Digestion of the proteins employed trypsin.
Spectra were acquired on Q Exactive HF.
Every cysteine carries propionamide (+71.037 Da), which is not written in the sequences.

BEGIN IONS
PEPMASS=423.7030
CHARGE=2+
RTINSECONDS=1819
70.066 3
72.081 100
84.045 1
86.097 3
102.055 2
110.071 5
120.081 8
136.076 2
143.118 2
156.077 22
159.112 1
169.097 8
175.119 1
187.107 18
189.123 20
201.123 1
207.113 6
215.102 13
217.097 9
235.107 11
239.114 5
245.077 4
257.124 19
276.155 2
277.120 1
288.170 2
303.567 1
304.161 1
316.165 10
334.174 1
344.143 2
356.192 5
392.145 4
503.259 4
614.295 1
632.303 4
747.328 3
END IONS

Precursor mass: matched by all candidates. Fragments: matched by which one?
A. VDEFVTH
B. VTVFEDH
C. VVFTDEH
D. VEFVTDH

Best fit: A
Match counts for b and y ions: 8 for A, 3 for B, 2 for C and 2 for D.

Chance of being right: 0.99
Peak annotations: 72.081 (imm(V)), 84.045 (imm(E-H2O)), 102.055 (imm(E)), 110.071 (imm(H)), 120.081 (imm(F)), 156.077 (y1), 187.107 (a2), 201.123 (internal VT), 215.102 (b2), 239.114 (y2-H2O), 245.077 (internal DE), 257.124 (y2), 277.120 (internal EF), 344.143 (b3), 356.192 (y3), 392.145 (internal DEF), 503.259 (y4), 614.295 (y5-H2O), 632.303 (y5), 747.328 (y6)